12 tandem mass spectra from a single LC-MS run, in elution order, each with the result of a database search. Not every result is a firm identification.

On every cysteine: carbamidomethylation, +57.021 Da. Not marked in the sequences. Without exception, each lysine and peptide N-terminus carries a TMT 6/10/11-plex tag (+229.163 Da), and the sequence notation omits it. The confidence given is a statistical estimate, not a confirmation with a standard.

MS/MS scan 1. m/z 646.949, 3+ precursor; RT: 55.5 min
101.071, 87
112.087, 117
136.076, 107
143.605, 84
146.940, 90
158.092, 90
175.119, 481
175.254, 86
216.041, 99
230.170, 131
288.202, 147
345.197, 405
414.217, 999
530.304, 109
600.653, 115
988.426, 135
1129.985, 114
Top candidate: DS[+79.9663]PGRESQY[+79.9663]QNLR - 0.95
Bond coverage: 5 of 12
Protein: IQ motif and SEC7 domain-containing protein 2 (Iqsec2, Q5DU25)
Protein positions: 81-93
Identified fragments: y1 (175.119) | y2 (288.202) | y4 (530.304) | y7 (988.426) | b1 (345.197) | y1-NH3 (158.092) | b2-H3PO4 (414.217) | imm Q (101.071) | imm R-NH3 (112.087) | imm Y (136.076) | imm Y(ph) (216.041) | whole tag (230.170)

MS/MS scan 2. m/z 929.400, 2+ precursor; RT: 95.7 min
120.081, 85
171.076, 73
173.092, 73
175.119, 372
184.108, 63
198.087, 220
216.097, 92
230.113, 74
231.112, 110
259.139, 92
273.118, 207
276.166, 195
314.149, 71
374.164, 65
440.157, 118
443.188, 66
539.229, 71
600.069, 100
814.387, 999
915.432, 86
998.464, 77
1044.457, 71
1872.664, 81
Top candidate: no reliable match

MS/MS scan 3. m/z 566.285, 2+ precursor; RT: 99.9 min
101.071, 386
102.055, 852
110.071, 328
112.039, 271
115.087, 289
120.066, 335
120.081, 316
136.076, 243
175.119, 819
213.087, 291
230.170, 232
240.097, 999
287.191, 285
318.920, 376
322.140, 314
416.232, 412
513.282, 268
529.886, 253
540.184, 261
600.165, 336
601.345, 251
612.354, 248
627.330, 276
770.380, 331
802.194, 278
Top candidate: GEPNTGGDR - 0.80; else other - 0.20
Identified fragments: y1 (175.119) | b1 (287.191) | b2 (416.232) | b3 (513.282) | b4 (627.330) | imm E (102.055) | whole tag (230.170)

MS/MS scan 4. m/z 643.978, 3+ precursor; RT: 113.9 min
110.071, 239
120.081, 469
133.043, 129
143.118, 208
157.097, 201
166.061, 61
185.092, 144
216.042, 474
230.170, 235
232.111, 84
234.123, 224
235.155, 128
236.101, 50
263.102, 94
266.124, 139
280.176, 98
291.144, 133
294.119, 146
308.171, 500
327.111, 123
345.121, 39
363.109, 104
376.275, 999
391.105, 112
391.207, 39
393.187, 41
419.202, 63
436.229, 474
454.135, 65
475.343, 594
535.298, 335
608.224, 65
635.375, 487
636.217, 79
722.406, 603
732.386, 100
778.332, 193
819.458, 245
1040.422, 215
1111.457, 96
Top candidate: unidentified

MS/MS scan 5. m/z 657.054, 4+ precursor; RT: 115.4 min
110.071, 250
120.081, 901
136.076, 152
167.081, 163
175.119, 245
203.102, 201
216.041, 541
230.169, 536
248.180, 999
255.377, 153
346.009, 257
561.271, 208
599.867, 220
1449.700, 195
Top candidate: unidentified

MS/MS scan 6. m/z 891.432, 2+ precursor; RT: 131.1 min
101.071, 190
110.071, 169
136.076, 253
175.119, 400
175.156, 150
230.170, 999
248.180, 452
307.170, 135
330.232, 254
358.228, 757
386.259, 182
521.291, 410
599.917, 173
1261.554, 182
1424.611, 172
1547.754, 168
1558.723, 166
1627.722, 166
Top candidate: QYPYNNLY[+79.9663]LER - 0.60; else QYPY[+79.9663]NNLYLER - 0.30
Protein: NADH dehydrogenase [ubiquinone] 1 beta subcomplex subunit 8, mitochondrial (Ndufb8, Q9D6J5)
Protein positions: 160-170
Identified fragments for the leading candidate: y1 (175.119) | y9 (1261.554) | y10 (1424.611) | b1 (358.228) | b2 (521.291) | a1 (330.232) | imm Q (101.071) | imm Y (136.076) | whole tag (230.170)

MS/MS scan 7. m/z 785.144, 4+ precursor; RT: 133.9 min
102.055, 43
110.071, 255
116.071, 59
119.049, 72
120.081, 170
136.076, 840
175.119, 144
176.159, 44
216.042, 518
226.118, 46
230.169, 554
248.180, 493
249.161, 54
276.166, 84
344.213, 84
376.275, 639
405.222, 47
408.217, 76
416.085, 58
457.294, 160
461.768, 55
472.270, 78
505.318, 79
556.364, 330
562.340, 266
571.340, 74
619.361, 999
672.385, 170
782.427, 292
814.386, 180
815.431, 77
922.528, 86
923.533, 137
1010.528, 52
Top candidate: NNLQS[+79.9663]LDMIRACTMLGDIYNEK - 0.80; else NNLQSLDMIRACT[+79.9663]MLGDIYNEK - 0.05
Protein: Tetratricopeptide repeat protein 29 (Ttc29, Q80VM3)
Protein positions: 346-367
Identified fragments for the leading candidate: y1 (376.275) | y2 (505.318) | y3 (619.361) | y4 (782.427) | y6 (1010.528) | b1 (344.213) | b3 (571.340) | int(MIRA) (472.270) | imm E (102.055) | imm Y (136.076) | whole tag (230.169)

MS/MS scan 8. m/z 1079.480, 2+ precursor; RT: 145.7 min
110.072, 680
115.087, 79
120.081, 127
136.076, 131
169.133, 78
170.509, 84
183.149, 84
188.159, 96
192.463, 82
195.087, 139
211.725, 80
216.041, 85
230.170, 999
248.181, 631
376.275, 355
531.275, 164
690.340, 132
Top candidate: unidentified

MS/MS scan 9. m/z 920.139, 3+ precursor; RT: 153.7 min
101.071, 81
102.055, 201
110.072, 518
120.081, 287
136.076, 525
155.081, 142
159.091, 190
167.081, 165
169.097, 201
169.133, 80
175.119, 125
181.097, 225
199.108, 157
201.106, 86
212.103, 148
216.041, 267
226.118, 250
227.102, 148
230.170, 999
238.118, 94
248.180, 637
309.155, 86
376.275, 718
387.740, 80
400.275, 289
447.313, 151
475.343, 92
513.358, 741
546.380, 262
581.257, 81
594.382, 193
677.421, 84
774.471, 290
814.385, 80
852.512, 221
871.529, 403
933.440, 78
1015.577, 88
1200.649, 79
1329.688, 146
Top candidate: GLLPNQYGQEVY[+79.9663]DTPPMAVK - 0.75; else GLLPNQYGQEVYDT[+79.9663]PPMAVK - 0.25
Protein: Breast cancer anti-estrogen resistance protein 1 (Bcar1, Q61140)
Protein positions: 260-279
Identified fragments for the leading candidate: y1 (376.275) | y2 (475.343) | y3 (546.380) | y4 (677.421) | y5 (774.471) | y5^2+ (387.740) | y6 (871.529) | b2 (400.275) | b3 (513.358) | b6 (852.512) | b7 (1015.577) | b9 (1200.649) | b10 (1329.688) | int(TP-H2O) (181.097) | int(TP) (199.108) | int(PN) (212.103) | imm Q (101.071) | imm E (102.055) | imm Y (136.076) | imm Y(ph) (216.041) | whole tag (230.170)

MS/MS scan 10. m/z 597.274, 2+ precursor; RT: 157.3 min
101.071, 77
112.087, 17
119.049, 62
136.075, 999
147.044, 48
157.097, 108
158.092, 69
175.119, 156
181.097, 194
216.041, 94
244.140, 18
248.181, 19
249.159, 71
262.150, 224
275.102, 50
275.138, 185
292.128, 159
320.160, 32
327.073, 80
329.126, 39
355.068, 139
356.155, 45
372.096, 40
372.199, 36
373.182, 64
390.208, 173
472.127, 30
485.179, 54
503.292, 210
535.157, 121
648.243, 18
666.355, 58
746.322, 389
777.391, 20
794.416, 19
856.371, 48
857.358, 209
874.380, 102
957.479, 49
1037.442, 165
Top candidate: unknown

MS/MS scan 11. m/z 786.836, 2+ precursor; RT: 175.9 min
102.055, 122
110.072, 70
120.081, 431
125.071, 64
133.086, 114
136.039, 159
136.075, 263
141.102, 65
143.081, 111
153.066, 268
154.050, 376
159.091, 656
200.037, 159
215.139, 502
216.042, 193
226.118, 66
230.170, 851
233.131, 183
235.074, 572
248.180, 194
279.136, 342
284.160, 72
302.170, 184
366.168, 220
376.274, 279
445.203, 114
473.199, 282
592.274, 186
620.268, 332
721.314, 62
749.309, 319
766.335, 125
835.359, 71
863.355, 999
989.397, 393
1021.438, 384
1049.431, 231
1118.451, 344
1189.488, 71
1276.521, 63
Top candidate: Y[+79.9663]FENWSASM[+15.9949]I - 0.99
Bond coverage: 7 of 9
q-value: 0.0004
Identified fragments: y2 (279.136) | y3 (366.168) | b1 (473.199) | b2 (620.268) | b3 (749.309) | b4 (863.355) | b5 (1049.431) | y2-CH4SO (215.139) | y3-CH4SO (302.170) | b6-H2O (1118.451) | b7-H2O (1189.488) | b8-H2O (1276.521) | a1 (445.203) | a2 (592.274) | a3 (721.314) | a4 (835.359) | a5 (1021.438) | int(SM[+15.9949]) (235.074) | imm E (102.055) | imm F (120.081) | imm Y (136.075) | imm W (159.091) | imm Y(ph) (216.042) | whole tag (230.170)

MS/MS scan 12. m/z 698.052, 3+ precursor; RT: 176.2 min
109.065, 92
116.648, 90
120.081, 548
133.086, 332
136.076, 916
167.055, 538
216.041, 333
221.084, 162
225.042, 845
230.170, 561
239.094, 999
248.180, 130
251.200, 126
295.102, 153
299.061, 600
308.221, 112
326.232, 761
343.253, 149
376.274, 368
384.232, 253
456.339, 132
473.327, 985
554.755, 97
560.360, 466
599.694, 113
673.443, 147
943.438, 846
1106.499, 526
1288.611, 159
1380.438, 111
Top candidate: IIY[+79.9663]EDYISILSPK - 0.99
Bond coverage: 8 of 12
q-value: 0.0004
Protein: Regulator of G-protein signaling 20 (Rgs20, Q9QZB1)
Protein positions: 164-176
Identified fragments: y1 (376.274) | y2 (473.327) | y3 (560.360) | y4 (673.443) | b1 (343.253) | b2 (456.339) | b5 (943.438) | b6 (1106.499) | b8-H2O (1288.611) | imm Y (136.076) | imm Y(ph) (216.041) | whole tag (230.170)

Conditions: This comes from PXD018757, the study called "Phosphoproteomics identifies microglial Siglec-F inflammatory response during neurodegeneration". Source species: Mus musculus. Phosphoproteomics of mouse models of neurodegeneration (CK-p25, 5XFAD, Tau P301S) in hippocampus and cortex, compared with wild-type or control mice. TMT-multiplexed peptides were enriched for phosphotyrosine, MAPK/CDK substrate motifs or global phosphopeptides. Experimental condition: method: TMT labelled, phosphopeptide enrichment, LC-MS/MS; extract: phosphotyrosine enrichment. Proteins were subjected to digestion with trypsin. The technique used to fragment the peptides was HCD.